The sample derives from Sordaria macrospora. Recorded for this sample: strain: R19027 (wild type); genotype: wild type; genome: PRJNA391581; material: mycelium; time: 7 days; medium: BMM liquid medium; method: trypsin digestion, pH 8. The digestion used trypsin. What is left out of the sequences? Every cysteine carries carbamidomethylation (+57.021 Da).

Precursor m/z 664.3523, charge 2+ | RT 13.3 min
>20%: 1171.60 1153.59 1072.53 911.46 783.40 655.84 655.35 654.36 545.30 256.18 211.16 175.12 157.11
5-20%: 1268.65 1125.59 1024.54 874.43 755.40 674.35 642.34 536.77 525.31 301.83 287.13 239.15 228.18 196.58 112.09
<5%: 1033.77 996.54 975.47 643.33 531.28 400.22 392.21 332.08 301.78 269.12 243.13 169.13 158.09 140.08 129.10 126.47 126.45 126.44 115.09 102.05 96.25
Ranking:
* RVPTAEEQLER, probability 0.99
Theoretical neutral mass: 1326.6892 Da
Share of listed intensity explained: 84%
Cleavages seen: 10 of 10
Taxon: Sordaria macrospora
Observed mass: 1326.690 Da
Order not fixed by the main ion series: none
What each peak is: {"imm(E)": 102.05, "imm(R-NH3)": 112.09, "y1-H2O": 157.11, "y1-NH3": 158.09, "y1": 175.12, "a2": 228.18, "b2-NH3": 239.15, "int. LE": 243.13, "b2": 256.18, "y2-NH3": 287.13, "b7++": 392.21, "y3-NH3": 400.22, "b5": 525.31, "y9++": 536.77, "y4": 545.30, "b6": 654.36, "parent-H2O++": 655.35, "parent-NH3++": 655.84, "y5": 674.35, "a7": 755.40, "b7": 783.40, "y7": 874.43, "b8": 911.46, "y8": 975.47, "a9": 996.54, "b9": 1024.54, "y9": 1072.53, "a10": 1125.59, "b10": 1153.59, "y10": 1171.60}